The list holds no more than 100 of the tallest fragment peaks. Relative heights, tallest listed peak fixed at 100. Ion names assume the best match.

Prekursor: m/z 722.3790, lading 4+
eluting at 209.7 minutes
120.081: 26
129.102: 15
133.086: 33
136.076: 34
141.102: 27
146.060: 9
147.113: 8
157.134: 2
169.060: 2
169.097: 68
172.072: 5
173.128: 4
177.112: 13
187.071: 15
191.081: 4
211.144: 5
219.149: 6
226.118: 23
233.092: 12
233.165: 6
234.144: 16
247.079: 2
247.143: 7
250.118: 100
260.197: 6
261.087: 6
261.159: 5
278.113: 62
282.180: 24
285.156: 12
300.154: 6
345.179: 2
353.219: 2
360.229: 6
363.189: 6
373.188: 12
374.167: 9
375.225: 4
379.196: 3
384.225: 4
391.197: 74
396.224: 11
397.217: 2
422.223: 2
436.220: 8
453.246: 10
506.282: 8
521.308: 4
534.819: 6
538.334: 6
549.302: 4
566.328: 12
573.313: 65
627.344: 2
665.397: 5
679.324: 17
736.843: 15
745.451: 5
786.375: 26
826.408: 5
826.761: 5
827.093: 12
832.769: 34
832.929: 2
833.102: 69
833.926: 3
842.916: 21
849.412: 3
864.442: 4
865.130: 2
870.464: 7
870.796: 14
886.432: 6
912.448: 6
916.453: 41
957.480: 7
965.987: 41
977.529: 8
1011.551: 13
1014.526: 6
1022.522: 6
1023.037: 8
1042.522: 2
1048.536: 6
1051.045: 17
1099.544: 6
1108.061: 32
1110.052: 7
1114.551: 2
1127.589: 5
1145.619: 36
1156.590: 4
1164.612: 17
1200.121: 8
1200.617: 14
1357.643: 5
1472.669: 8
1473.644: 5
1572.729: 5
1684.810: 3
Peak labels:
  120.081 Imm-F
  129.102 y1-H2O
  136.076 Imm-Y
  141.102 int(PA-CO)
  147.113 y1
  169.097 int(PA)
  172.072 int(NG)
  187.071 int(AD)
  211.144 int(LP)
  219.149 int(VF-CO)
  233.165 int(FL-CO)
  234.144 y2
  247.143 int(VF)
  250.118 a2
  261.087 b2-NH3
  261.159 int(FL)
  278.113 b2
  282.180 int(LPA)
  285.156 int(ING)
  345.179 y3-H2O
  360.229 int(IVF)
  363.189 y3
  373.188 b3-H2O
  374.167 b3-NH3
  384.225 int(NGIV)
  391.197 b3
  396.224 int(PAIN)
  453.246 int(PAING)
  506.282 y8^2
  566.328 int(PAINGI)
  679.324 y11^2
  736.843 y12^2
  745.451 y6
  786.375 y13^2
  826.408 b8-NH3
  832.769 y22^3
  833.102 y22^3 13C
  842.916 y14^2
  870.464 y23^3
  870.796 y23^3 13C
  916.453 y15^2
  957.480 y16-NH3^2
  965.987 y16^2
  1011.551 y8
  1022.522 y17^2
  1042.522 y18-NH3^2
  1051.045 y18^2
  1099.544 y19-NH3^2
  1108.061 y19^2
  1164.612 y20^2
  1200.121 y21^2
  1200.617 y21^2 13C
  1357.643 y11
  1472.669 y12
  1684.810 y14
Match: NYLPAINGIVFLVDC[+57.0215]ADHERLLESK - 0.99
Mods: carbamidomethylation on C15 | Molecular formula: C129H204N34O39S | Theoretical neutral mass: 2885.4746 Da | Error: +4.3 ppm | Explained intensity: 74% | Measured neutral mass: 2885.487 Da | Order not shown by the fragments: N1-Y2, C15-D17, H18-E19, R20-L22

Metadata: Sample source (organism): Homo sapiens. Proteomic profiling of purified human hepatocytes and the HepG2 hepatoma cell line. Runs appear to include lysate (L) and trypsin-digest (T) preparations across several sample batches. The sample: method: Q Exactive, LC-MS/MS. The proteins were cleaved with trypsin. Fragment ions were generated by HCD.